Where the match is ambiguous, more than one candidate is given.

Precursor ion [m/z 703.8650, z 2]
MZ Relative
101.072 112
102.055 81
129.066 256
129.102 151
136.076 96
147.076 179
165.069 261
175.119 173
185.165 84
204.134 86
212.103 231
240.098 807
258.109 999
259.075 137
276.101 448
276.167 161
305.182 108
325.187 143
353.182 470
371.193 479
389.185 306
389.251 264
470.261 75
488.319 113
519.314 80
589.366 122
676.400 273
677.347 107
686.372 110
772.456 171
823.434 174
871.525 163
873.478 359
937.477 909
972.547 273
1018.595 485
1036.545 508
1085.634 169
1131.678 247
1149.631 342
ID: (+42.01)-SQLVNM(+15.99)STVLTR (0.85)
Molecular formula: C58H103N17O21S
Calculated mass: 1405.7235 Da
Precursor mass error: -5.7 ppm
Intensity explained: 64%
Bond coverage: 10 of 11
Precursor neutral mass: 1405.715 Da
Residues whose order the peaks leave open: S1-Q2
Matched peaks:
175.119 y1
276.167 y2
389.251 y3
488.319 y4
589.366 y5
676.400 y6
823.434 y7
937.477 y8
1036.545 y9
1149.631 y10
258.109 b2
371.193 b3
470.261 b4
873.478 y8-CH4SO
972.547 y9-CH4SO
1085.634 y10-CH4SO
240.098 b2-H2O
353.182 b3-H2O
102.055 a1
101.072 Q immonium

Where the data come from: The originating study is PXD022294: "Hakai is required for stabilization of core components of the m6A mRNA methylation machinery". Origin (species): Drosophila melanogaster. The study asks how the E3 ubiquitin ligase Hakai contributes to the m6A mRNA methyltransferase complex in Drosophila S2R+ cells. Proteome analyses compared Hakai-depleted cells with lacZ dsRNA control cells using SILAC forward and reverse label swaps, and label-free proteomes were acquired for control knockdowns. The sample: strain: S2R+; material: cells; genotype: control knockdown (lacZ dsRNA). Protease for the digest: trypsin. Setup: Q Exactive Plus, HCD.